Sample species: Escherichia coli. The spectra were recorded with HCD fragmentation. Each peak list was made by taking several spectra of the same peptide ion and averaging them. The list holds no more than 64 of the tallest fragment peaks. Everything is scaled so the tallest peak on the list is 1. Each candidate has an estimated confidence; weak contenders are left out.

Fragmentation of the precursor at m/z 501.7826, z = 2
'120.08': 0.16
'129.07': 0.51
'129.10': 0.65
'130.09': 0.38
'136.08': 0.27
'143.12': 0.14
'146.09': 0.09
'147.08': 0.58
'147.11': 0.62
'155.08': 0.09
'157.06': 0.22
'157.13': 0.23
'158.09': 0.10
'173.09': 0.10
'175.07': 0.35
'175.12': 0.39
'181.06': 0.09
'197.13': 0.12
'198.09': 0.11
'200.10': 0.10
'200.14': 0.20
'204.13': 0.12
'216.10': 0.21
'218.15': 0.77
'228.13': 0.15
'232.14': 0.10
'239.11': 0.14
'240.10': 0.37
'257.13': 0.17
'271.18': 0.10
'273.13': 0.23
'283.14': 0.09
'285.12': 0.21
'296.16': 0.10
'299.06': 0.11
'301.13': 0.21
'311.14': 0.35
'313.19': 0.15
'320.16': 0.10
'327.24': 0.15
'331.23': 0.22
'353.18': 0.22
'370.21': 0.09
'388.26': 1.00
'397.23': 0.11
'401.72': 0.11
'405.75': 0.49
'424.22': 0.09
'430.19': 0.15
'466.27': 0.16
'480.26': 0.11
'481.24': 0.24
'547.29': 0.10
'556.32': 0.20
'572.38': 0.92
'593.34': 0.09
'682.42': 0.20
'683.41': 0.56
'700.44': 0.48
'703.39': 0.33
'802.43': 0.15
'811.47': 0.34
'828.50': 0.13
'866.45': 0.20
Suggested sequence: SSQQALGLAK
Certainty: 99%
Calculated monoisotopic mass: 1001.5506 Da
Marked peaks: 147.11 y1; 218.15 y2; 331.23 y3; 388.26 y4; 572.38 y6; 700.44 y7; 828.50 y8; 175.07 b2; 129.10 y1-H2O; 130.09 y1-NH3; 200.14 y2-H2O; 683.41 y7-NH3; 811.47 y8-NH3; 157.06 b2-H2O; 285.12 b3-H2O; 147.08 a2; 198.09 internal-SQ-H2O; 200.10 internal-QA; 216.10 internal-SQ; 257.13 internal-QQ; 313.19 internal-QAL; 370.21 internal-QALG